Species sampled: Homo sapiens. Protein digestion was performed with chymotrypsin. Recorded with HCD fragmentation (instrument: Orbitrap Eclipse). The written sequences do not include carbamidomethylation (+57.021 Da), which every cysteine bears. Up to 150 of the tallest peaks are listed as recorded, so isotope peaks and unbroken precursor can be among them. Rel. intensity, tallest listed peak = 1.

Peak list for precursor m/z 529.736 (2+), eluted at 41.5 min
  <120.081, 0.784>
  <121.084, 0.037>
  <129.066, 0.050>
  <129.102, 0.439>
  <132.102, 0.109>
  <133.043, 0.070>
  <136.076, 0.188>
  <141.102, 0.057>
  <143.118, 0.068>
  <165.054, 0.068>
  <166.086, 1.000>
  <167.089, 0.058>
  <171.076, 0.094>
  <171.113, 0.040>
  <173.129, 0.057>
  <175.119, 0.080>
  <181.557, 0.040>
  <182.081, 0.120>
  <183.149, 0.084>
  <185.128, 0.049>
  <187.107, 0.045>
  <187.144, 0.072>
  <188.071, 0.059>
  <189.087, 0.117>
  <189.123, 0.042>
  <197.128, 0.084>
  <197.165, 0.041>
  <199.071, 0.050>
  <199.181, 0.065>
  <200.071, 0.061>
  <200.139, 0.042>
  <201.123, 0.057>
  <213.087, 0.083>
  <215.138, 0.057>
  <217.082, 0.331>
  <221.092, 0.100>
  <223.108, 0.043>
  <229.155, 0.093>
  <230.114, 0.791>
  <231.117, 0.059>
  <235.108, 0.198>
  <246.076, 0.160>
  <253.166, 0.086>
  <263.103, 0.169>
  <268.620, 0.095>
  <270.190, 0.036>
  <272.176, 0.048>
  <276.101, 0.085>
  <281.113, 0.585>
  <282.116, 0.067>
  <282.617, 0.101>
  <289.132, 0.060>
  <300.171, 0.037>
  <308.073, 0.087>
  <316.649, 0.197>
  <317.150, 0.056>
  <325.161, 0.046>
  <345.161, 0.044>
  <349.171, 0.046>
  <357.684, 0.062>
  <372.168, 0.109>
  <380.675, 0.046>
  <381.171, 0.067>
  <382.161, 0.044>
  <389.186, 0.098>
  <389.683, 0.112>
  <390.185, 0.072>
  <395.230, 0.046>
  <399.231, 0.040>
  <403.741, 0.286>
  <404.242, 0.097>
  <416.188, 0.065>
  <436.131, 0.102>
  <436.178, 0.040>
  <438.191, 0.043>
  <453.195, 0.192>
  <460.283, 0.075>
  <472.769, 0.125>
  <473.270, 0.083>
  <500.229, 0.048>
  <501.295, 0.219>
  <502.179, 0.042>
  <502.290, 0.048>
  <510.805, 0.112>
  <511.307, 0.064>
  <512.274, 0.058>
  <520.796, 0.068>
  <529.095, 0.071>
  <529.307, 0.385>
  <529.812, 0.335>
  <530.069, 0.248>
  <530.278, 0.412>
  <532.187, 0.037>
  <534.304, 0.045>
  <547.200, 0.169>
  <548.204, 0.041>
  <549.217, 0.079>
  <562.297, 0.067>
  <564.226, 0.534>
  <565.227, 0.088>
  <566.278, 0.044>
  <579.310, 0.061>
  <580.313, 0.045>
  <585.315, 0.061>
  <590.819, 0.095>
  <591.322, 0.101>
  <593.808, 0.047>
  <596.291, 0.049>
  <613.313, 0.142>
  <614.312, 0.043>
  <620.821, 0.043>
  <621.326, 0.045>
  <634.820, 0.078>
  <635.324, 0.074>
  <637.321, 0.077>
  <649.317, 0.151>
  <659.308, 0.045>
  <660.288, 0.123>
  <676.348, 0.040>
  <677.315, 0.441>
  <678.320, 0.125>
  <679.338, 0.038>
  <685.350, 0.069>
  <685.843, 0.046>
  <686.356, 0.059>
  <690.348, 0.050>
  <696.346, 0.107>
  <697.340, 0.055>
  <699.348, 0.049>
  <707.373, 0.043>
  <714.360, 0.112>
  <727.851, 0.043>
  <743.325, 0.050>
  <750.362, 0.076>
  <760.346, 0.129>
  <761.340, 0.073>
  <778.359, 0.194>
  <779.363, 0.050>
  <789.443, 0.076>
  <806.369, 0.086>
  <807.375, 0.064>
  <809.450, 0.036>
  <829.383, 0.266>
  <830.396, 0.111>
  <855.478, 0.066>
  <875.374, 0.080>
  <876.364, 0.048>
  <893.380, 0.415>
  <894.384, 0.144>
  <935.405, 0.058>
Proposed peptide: KCM(ox)QLTDF
How sure: near certain, 98%
Bonds covered: 5 of 7
Observed mass: 1057.457 Da
Order not fixed by the main ion series: K1-C2, M3-Q4
Peak assignments: y1 (166.086), y2 (281.113), y3 (382.161), b2 (289.132), b4 (564.226), b4++ (282.617), b5 (677.315), b6 (778.359), b6++ (389.683), b7 (893.380), y2-H2O (263.103), b3-CH4SO (372.168), b4-CH4SO (500.229), b4-NH3 (547.200), b5-CH4SO (613.313), b5-NH3 (660.288), b6-CH4SO (714.360), b6-H2O (760.346), b6-H2O++ (380.675), b6-NH3++ (381.171), b7-CH4SO (829.383), b7-H2O (875.374), b7-NH3 (876.364), b7-H2O++ (438.191), a5 (649.317), a6 (750.362), int(M(ox)QL) (389.186), int(CM(ox)Q) (436.131), int(CM(ox)QL) (549.217), imm(F) (120.081), imm(C(cam)) (133.043), imm(F) isotope (121.084), y1 isotope (167.089), y2 isotope (282.116), b6++ isotope (390.185), b4-NH3 isotope (548.204), b4 isotope (565.227), b5-CH4SO isotope (614.312), b5 isotope (678.320), b6 isotope (779.363), b7 isotope (894.384)